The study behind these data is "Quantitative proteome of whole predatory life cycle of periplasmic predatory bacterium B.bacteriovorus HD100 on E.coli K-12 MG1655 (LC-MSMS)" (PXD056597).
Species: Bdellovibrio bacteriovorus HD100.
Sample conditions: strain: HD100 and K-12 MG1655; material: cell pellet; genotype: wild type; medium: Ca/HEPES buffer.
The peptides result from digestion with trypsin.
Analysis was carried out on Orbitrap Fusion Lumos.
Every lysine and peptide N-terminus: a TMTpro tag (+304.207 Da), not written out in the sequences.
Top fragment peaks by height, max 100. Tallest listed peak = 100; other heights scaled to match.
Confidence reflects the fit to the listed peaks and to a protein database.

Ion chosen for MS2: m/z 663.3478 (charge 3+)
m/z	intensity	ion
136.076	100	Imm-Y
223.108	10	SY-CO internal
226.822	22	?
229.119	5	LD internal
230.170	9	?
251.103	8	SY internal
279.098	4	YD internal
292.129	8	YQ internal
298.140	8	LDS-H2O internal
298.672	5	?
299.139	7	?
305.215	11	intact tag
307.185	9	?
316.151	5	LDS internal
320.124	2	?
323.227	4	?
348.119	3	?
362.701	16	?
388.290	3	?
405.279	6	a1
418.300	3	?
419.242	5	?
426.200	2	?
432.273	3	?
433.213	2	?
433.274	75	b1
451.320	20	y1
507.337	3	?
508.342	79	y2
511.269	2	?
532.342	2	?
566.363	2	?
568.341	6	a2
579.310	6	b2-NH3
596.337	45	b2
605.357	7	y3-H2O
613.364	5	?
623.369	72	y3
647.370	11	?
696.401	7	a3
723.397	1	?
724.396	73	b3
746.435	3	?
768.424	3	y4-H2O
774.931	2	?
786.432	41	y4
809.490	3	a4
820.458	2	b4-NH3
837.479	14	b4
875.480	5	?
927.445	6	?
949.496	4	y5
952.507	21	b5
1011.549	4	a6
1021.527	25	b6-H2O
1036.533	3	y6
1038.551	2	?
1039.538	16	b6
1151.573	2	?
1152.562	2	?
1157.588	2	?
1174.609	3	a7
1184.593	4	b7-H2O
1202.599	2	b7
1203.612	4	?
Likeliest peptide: QYQLDSYYDGK
Confidence in the match: very strong, 99%
Mass error: +1.6 ppm
Explained intensity: 82%
Bonds covered: 10 of 10
Protein match: Probable hydrolytic enzyme (Bd0873, Q6MPI1)
Residues: 206-216
Protein's organism: Bdellovibrio bacteriovorus
Order not fixed by the main ion series: none